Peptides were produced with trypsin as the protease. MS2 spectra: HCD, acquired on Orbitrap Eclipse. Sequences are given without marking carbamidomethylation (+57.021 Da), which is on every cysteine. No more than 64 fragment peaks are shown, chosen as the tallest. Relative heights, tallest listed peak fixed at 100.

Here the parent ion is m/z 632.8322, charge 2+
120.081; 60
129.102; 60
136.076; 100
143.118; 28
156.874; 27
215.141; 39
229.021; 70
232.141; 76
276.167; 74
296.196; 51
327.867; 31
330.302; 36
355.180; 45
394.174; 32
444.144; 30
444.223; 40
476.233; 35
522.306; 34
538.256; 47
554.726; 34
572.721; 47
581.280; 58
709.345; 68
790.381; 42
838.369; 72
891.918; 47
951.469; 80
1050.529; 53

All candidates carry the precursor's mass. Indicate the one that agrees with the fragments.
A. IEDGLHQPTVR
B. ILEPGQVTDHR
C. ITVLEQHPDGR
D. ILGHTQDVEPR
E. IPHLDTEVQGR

C; ITVLEQHPDGR. How many b and y ions match? 0 for A, 0 for B, 9 for C, 1 for D and 1 for E.

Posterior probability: 0.99
Fragment annotation: 951.469 is y8, 232.141 is y2, 838.369 is y7, 709.345 is y6, 581.280 is y5, 1050.529 is y9, 296.196 is b3-H2O, 444.223 is y4, 215.141 is b2, 476.233 is y8(2+)